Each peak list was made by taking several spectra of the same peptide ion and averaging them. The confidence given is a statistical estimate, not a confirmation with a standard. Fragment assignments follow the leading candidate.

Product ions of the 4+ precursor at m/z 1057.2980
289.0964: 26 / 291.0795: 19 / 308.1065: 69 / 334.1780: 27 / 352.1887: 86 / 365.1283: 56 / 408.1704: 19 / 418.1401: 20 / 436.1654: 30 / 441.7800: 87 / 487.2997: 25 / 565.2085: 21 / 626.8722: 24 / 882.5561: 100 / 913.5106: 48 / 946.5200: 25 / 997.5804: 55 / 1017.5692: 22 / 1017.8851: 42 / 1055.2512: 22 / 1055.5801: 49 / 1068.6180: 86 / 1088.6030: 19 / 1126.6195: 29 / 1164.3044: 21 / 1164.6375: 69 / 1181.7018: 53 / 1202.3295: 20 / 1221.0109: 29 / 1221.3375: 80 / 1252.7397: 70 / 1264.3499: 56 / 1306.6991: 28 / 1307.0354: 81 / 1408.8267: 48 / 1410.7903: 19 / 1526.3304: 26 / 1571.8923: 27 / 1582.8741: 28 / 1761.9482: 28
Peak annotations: 289.0964 (C[+57.0215]GA internal) | 308.1065 (b2) | 365.1283 (b3) | 408.1704 (a4) | 418.1401 (C[+57.0215]GAE internal) | 436.1654 (b4) | 441.7800 (y9^2) | 487.2997 (y5) | 565.2085 (b5) | 626.8722 (y13^2) | 882.5561 (y9) | 946.5200 (y27^3) | 997.5804 (y10) | 1017.8851 (y29^3) | 1055.5801 (y30^3) | 1068.6180 (y11) | 1088.6030 (y31^3) | 1126.6195 (y32^3) | 1164.6375 (y33^3) | 1181.7018 (y12) | 1202.3295 (y34^3) | 1221.3375 (y35^3) | 1252.7397 (y13) | 1264.3499 (y36^3) | 1307.0354 (y38^3) | 1408.8267 (y15) | 1526.3304 (y29^2) | 1571.8923 (y16) | 1582.8741 (y30^2)
Candidate: FC[+57.0215]GAEGLNNVITLSTFRN[+0.9840]AEFLQAYGVAIADGPLKGLAAR (75%); FC[+57.0215]GAEGLN[+0.9840]NVITLSTFRNAEFLQAYGVAIADGPLKGLAAR (5%); FC[+57.0215]GAEGLNN[+0.9840]VITLSTFRNAEFLQAYGVAIADGPLKGLAAR (5%)
Taxon: Escherichia coli

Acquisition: Sample species: Escherichia coli. Fragmentation mode: HCD.